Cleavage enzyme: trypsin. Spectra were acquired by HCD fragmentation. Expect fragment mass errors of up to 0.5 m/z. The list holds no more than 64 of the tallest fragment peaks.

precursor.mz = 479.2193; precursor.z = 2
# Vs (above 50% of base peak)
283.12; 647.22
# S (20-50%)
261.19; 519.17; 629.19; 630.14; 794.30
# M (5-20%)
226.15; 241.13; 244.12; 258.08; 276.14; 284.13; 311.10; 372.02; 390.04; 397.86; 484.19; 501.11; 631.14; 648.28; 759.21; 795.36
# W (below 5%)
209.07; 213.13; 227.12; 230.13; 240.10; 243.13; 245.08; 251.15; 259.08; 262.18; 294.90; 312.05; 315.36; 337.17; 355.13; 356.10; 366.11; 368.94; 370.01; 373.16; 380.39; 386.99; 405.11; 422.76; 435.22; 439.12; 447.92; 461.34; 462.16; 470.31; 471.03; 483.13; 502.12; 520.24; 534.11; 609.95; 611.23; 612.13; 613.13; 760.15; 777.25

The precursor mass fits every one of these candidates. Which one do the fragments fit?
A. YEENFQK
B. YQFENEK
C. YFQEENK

C: YFQEENK. Series b and y, matched ions: 2 for A, 6 for B and 8 for C.

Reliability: 99%
Annotation: 243.13 = y2-H2O; 244.12 = y2-NH3; 261.19 = y2; 283.12 = a2; 311.10 = b2; 390.04 = y3; 439.12 = b3; 501.11 = y4-H2O; 519.17 = y4; 520.24 = y4 isotope; 629.19 = y5-H2O; 647.22 = y5; 648.28 = y5 isotope; 777.25 = y6-NH3; 794.30 = y6; 795.36 = y6 isotope